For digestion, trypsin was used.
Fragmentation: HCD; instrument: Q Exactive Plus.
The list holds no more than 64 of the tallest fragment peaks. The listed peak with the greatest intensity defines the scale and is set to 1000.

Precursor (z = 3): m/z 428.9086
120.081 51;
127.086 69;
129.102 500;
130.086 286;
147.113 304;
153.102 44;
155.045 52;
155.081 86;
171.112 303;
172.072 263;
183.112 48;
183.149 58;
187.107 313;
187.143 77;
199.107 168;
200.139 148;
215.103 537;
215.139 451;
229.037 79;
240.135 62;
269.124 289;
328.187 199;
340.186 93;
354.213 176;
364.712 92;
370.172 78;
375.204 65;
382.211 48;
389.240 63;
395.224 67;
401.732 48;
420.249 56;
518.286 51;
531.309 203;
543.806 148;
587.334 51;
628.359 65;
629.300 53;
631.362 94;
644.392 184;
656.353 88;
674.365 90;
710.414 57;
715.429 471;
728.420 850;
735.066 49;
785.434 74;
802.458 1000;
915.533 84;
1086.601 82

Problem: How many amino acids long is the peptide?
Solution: The peptide is 12 residues long.

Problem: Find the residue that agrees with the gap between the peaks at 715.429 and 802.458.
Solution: The residue mass of serine (S) is 87.032, which matches the gap of 87.029.

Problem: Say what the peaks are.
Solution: 147.113 y1 +K; 375.204 y3 +PM; 531.309 y4 +R; 644.392 y5 +I; 715.429 y6 +A; 802.458 y7 +S; 401.732 y7^2+; 915.533 y8 +I; 1086.601 y10 +GN; 543.806 y10^2+; 395.224 y11^3+ +P; 199.107 b2 +TP; 370.172 b4 +GN; 129.102 y1-H2O; 130.086 y1-NH3; 785.434 y7-NH3; 171.112 a2; 269.124 PGN internal; 382.211 PGNI internal

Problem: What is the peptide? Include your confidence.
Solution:
* TPGNISAIRPMK - firm